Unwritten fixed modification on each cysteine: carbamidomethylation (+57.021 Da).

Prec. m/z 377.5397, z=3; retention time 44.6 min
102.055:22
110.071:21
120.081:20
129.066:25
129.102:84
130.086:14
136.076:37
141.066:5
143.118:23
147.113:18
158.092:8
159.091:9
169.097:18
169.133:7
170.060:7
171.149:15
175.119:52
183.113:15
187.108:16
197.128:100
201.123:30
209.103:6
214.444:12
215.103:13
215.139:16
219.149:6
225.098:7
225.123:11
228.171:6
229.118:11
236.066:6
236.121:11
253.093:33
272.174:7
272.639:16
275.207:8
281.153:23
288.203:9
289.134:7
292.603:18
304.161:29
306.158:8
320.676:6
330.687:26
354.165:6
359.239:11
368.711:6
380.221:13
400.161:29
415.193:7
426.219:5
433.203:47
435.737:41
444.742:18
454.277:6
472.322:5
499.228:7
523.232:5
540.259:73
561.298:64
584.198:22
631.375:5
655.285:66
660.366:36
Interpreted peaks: {"175.119": "y1", "304.161": "y2", "433.203": "y3", "561.298": "y4", "281.153": "y4²⁺", "660.366": "y5", "330.687": "y5²⁺", "380.221": "y6²⁺", "444.742": "y7²⁺", "158.092": "y1-NH3", "415.193": "y3-H2O", "272.639": "y4-NH3²⁺", "435.737": "y7-H2O²⁺", "225.123": "b2-H2O", "354.165": "b3-H2O", "102.055": "a1", "215.139": "a2"}
Peptide: ELEVVKEER (confidence 50%); EIEVVKEER (confidence 50%)
These differ only by I and L, which have the same mass.
Precursor neutral mass: 1129.597 Da

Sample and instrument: Sample details: organism: microbial mat metagenome (Epsilon- and Gammaproteobacteria); material: filamentous microbial biofilm; setting: shallow-water marine gas vent, about 3 m depth; extract: total protein, Laemmli buffer and urea, in-gel trypsin digest; method: label-free nanoLC-MS/MS, C18, Q Exactive HF, data-dependent acquisition. Digestion of the proteins employed trypsin.